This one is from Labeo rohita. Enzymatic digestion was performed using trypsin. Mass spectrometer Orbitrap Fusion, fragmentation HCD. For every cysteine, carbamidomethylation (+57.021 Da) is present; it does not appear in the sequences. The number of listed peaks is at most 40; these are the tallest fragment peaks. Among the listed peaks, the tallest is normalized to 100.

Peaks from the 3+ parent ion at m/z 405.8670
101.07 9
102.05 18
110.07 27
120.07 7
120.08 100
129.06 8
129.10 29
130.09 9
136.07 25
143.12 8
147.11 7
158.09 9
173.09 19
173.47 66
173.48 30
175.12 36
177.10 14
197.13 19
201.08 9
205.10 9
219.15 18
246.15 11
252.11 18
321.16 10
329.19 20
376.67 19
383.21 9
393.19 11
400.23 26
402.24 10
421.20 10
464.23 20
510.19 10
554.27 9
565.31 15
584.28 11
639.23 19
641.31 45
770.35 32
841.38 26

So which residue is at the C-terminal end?
It is arginine (R).

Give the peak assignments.
y1	175.12
y2	246.15
y3	383.21
y5	584.28
y6	641.31
y6²⁺	321.16
y7	770.35
y8	841.38
y8²⁺	421.20
b2	129.06
y1-NH3	158.09
y7-H2O²⁺	376.67
a2	101.07
int(AE-CO)	173.09
int(GF-CO)	177.10
int(AE)	201.08
int(GF)	205.10
int(NH)	252.11
imm E	102.05
imm H	110.07
imm F	120.08

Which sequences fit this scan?
1) AGFVAEGSNHAR - 99%

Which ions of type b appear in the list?
b2.